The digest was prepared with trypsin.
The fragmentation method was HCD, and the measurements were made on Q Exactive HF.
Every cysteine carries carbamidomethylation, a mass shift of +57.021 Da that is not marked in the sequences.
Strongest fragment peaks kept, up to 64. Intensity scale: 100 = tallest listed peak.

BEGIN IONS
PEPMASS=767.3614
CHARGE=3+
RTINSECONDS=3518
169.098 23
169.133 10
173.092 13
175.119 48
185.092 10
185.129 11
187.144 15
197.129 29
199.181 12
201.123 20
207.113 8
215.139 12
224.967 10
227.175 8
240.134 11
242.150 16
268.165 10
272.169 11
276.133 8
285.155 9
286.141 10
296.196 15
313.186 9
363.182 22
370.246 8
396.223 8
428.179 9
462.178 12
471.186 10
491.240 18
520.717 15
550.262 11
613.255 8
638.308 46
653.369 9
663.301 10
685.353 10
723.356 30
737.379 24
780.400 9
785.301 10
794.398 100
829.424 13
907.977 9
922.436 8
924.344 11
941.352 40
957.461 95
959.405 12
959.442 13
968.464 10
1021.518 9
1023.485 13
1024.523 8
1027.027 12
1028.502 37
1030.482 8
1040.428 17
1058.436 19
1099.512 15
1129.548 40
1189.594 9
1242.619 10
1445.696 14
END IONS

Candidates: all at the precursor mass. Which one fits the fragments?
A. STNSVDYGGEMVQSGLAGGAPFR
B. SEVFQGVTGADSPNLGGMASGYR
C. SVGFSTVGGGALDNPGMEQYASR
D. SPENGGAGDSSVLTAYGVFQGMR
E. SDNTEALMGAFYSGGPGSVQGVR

Chosen: D (SPENGGAGDSSVLTAYGVFQGMR). Matched b and y ion counts: 1 for A, 1 for B, 1 for C, 15 for D and 1 for E.

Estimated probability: 0.99
Fragment matches: 175.119 -> y1, 363.182 -> y3, 491.240 -> y4, 638.308 -> y5, 737.379 -> y6, 794.398 -> y7, 957.461 -> y8, 1028.502 -> y9, 1129.548 -> y10, 1242.619 -> y11, 185.092 -> b2, 428.179 -> b4, 613.255 -> b7, 785.301 -> b9, 1058.436 -> b12, 941.352 -> b11-H2O, 1040.428 -> b12-H2O, 286.141 -> a3, 173.092 -> internal-TA, 187.144 -> internal-LT-CO, 197.129 -> internal-LT-H2O, 215.139 -> internal-LT, 276.133 -> internal-FQ